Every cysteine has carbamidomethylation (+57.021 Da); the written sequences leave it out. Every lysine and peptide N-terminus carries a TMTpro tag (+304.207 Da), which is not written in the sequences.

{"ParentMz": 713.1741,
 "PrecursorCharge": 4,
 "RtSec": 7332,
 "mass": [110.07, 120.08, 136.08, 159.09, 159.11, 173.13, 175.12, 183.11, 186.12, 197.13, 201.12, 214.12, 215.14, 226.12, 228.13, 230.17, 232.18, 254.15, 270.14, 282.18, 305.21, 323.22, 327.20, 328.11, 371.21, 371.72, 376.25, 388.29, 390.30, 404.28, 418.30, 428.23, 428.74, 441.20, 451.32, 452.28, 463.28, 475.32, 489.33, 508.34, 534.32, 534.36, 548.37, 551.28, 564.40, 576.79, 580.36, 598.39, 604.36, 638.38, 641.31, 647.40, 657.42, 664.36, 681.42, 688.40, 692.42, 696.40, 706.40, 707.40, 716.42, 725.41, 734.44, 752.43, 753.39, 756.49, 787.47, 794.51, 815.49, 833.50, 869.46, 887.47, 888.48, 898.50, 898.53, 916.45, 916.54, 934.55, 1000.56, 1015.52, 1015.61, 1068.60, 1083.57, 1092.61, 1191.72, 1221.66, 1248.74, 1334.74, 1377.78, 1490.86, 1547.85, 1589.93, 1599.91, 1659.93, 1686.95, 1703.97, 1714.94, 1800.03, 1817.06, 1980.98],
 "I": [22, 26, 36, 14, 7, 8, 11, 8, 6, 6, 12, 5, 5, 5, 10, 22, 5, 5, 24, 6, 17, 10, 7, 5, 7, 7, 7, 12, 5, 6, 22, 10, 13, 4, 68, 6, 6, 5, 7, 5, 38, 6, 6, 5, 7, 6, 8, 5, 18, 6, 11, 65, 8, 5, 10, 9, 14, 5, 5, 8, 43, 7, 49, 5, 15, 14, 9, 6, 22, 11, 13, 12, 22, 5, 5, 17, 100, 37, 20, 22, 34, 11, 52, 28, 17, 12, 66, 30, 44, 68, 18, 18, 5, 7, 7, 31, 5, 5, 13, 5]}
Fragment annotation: 120.08 [imm(F)]; 173.13 [int(IS-CO)]; 183.11 [int(IS-H2O)]; 186.12 [int(NV-CO)]; 197.13 [int(PV)]; 201.12 [int(IS)]; 214.12 [int(NV)]; 228.13 [int(LN)]; 254.15 [int(GPV)]; 305.21 [cleaved tag]; 327.20 [int(VLN)]; 376.25 [b1]; 451.32 [y1]; 463.28 [b2]; 534.32 [b3]; 647.40 [b4]; 692.42 [y4]; 716.42 [b5-H2O]; 734.44 [b5]; 815.49 [b6-H2O]; 833.50 [b6]; 916.54 [b7-H2O]; 934.55 [b7]; 1015.61 [b8-H2O]; 1191.72 [y8]; 1248.74 [y9]; 1377.78 [y10]; 1490.86 [y11]; 1589.93 [y12]; 1686.95 [y13-NH3]; 1703.97 [y13]; 1800.03 [y14-NH3]; 1817.06 [y14]
What it could be:
1) ASAISVTVLNVIEGPVFRPGSK	99%
Calculated mass: 2848.6672 Da
Intensity explained: 54%
Bonds covered: 16 of 21
Protein: Desmoglein-1 (DSG1, Q02413)
Taxon: Homo sapiens

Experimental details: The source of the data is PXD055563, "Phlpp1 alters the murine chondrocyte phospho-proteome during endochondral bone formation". Organism: Mus musculus. Sample conditions: material: chondrocytes; extract: total protein (unenriched); fraction: 11. The protease used was trypsin. Acquired on Orbitrap Fusion Lumos.